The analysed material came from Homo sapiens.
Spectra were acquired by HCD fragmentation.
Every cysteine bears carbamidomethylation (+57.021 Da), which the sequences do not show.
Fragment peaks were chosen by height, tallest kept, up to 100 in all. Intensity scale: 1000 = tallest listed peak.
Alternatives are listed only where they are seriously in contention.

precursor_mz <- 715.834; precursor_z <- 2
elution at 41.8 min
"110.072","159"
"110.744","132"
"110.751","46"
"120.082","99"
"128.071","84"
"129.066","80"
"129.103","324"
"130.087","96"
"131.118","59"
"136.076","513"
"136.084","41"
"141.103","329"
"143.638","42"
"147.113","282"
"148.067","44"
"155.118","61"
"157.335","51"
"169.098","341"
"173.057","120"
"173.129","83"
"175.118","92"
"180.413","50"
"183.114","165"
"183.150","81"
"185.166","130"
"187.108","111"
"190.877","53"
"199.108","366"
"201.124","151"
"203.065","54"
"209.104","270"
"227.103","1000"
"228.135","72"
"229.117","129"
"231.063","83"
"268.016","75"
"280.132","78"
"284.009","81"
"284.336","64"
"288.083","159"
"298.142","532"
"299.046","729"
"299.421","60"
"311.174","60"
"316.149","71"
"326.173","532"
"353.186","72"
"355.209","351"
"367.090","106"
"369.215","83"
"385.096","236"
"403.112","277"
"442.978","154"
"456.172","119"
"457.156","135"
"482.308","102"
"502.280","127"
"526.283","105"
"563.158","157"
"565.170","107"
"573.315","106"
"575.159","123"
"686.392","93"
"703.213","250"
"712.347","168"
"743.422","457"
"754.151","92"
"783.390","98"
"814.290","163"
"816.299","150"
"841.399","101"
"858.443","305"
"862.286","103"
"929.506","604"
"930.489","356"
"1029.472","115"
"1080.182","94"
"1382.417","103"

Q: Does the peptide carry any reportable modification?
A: No modifications to list.

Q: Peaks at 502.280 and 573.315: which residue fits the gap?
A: The spacing comes out at 71.035. That corresponds to alanine (A), residue mass 71.037.

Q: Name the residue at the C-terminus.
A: Lysine (K)

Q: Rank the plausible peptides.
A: GDDDVADGLAFHAK, very high

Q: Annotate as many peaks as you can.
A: 110.07 Imm-H, 120.08 Imm-F, 129.10 y1-H2O, 130.09 y1-NH3, 147.11 y1, 173.06 b2, 201.12 y2-NH3, 288.08 b3, 355.21 y3, 385.10 b4-H2O, 403.11 b4, 502.28 y4, 573.32 y5, 686.39 y6, 743.42 y7, 858.44 y8

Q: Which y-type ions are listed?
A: y1, y3, y4, y5, y6, y7 and y8.

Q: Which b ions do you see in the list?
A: b2, b3 and b4.

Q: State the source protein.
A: WD repeat-containing protein 62 (WDR62, O43379), residues 842 to 855.

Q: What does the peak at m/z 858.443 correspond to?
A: m/z 858.443 is labelled y8, which refers to the last 8 residues (DGLAFHAK), charge 1+.